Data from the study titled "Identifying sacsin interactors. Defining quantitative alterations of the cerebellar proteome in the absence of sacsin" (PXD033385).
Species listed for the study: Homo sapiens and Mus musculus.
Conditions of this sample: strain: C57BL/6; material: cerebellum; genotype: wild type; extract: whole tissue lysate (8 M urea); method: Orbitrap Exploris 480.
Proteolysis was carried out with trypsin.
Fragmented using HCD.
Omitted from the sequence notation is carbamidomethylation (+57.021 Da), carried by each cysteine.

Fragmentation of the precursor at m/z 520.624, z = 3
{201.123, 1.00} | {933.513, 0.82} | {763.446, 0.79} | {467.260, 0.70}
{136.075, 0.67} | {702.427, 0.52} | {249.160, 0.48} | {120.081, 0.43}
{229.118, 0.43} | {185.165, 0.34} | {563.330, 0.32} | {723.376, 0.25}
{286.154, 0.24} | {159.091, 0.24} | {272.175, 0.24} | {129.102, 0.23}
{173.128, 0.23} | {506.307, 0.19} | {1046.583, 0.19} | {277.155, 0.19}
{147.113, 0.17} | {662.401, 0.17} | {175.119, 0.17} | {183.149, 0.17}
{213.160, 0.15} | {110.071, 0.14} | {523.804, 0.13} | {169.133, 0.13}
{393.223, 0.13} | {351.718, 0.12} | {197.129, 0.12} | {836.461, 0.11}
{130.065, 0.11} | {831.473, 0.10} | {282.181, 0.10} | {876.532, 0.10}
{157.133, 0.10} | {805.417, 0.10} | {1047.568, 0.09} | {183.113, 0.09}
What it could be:
  DLVWLPIEQYRK, near certain, 99%
Modified residues: none; Calculated mass: 1558.8508 Da; Measured neutral mass: 1558.850 Da
Peak identities:
y1 +K 147.11
y5 723.38
y6 +I 836.46
y7 +P 933.51
y7^2 467.26
y8^2 +L 523.80
b2 +DL 229.12
y1-H2O 129.10
a2 201.12
int(LV-CO) 185.17
int(LV) 213.16
int(VW) 286.15
imm(Y) 136.08
imm(W) 159.09